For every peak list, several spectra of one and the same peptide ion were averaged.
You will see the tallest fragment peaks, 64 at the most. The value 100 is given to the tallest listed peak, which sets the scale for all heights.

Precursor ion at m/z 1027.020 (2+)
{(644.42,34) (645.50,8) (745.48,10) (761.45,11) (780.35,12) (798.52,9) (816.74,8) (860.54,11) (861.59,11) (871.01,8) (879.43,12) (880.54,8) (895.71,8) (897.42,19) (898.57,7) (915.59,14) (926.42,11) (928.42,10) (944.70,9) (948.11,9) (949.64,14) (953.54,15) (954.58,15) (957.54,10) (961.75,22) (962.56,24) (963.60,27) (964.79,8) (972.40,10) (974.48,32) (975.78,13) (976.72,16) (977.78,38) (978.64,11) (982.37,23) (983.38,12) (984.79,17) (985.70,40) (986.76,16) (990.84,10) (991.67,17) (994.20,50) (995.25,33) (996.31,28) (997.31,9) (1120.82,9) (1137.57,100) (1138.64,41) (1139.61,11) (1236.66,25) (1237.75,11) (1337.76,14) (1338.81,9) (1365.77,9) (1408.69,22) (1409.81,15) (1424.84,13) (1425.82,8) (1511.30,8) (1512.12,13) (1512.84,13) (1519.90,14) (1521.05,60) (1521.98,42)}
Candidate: VTIVQSSTVYN(deam)DTPATIDK (confident, 98%)
PTMs: deamidation on N11; Elemental formula: C89H145N21O34; Share of listed intensity explained: 19%; Residues whose order the peaks leave open: T2-Q5, S6-T8, Y10-N11, P14-K19
Peak identities: y6 = 644.42, y6 iso1 = 645.50, y7 = 745.48, b8-H2O = 798.52, b8 = 816.74, y8 = 860.54, b9 = 915.59, y9-H2O = 957.54, y18^2+ = 977.78, y10 = 1138.64, y10 iso1 = 1139.61, y13-NH3 = 1408.69, y14 = 1512.84

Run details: The sample was sourced from Arabidopsis thaliana. Fragmentation type: CID. Fragment masses are of low resolution, good to about 0.5 m/z.